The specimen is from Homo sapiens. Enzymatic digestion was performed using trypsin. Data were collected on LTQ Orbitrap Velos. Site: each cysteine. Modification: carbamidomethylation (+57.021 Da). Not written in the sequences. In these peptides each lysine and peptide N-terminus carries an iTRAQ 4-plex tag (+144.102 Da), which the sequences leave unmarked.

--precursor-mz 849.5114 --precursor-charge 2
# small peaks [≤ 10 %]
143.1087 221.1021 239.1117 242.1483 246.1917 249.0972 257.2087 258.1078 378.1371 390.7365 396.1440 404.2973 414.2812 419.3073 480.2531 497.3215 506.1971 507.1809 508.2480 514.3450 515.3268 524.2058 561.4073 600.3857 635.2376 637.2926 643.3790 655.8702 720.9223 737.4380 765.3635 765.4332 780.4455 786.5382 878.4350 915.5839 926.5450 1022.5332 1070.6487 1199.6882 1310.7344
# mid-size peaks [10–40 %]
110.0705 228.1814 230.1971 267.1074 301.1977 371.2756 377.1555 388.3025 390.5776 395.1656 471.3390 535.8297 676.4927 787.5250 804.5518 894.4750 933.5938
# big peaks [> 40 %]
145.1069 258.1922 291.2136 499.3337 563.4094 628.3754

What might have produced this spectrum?
1) ILQEHEQIKK [0.99]

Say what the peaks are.
- 291.2136: y1
- 563.4094: y2
- 676.4927: y3
- 804.5518: y4
- 933.5938: y5
- 1070.6487: y6
- 535.8297: y6^2
- 1199.6882: y7
- 720.9223: y9^2
- 258.1922: b1
- 371.2756: b2
- 499.3337: b3
- 628.3754: b4
- 765.4332: b5
- 894.4750: b6
- 1022.5332: b7
- 786.5382: y4-H2O
- 787.5250: y4-NH3
- 915.5839: y5-H2O
- 1310.7344: y8-NH3
- 655.8702: y8-NH3^2
- 230.1971: a1
- 471.3390: a3
- 600.3857: a4
- 737.4380: a5
- 239.1117: int. EH-CO
- 242.1483: int. LQ
- 249.0972: int. EH-H2O
- 258.1078: int. QE
- 267.1074: int. EH
- 377.1555: int. QEH-H2O
- 378.1371: int. EHE-H2O
- 395.1656: int. QEH
- 396.1440: int. EHE
- 508.2480: int. LQEH
- 514.3450: int. QIK
- 524.2058: int. QEHE
- 643.3790: int. EQIK
- 110.0705: immonium H
- 145.1069: tag ion